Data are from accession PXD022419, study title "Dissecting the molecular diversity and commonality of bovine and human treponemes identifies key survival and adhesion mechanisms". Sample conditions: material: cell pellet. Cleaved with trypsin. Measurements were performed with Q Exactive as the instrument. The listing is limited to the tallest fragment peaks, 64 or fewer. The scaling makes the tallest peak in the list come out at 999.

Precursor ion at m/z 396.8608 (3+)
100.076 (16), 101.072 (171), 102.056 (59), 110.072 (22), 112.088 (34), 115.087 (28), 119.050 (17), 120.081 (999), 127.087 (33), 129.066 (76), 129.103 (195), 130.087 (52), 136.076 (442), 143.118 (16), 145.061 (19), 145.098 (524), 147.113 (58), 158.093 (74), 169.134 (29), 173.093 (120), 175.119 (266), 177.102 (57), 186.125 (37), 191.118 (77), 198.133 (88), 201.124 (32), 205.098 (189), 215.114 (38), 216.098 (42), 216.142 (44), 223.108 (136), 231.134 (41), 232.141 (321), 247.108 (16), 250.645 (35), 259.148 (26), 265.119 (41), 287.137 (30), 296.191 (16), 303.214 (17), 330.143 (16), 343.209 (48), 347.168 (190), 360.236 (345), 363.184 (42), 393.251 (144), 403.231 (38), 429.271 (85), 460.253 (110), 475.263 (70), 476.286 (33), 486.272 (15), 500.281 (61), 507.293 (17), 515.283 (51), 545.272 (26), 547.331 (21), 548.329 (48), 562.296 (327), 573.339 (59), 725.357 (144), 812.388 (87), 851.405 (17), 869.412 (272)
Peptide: TAFGSYSDGKR, 99%
Modifications: none
Molecular formula: C51H77N15O18
Calculated monoisotopic mass: 1187.5571 Da
Mass error: +2.9 ppm
Share of listed intensity explained: 61%
Backbone bonds with an ion: 9 of 10
Observed mass: 1187.561 Da
Stretches of unproven order: T1-A2
Peak labels: 175.119 [y1], 303.214 [y2], 360.236 [y3], 475.263 [y4], 562.296 [y5], 725.357 [y6], 363.184 [y6^2], 812.388 [y7], 869.412 [y8], 173.093 [b2], 158.093 [y1-NH3], 343.209 [y3-NH3], 545.272 [y5-NH3], 851.405 [y8-H2O], 145.098 [a2], 145.061 [int(GS)], 177.102 [int(FG-CO)], 186.125 [int(GK)], 205.098 [int(FG)], 112.088 [imm. R-NH3], 120.081 [imm. F], 136.076 [imm. Y]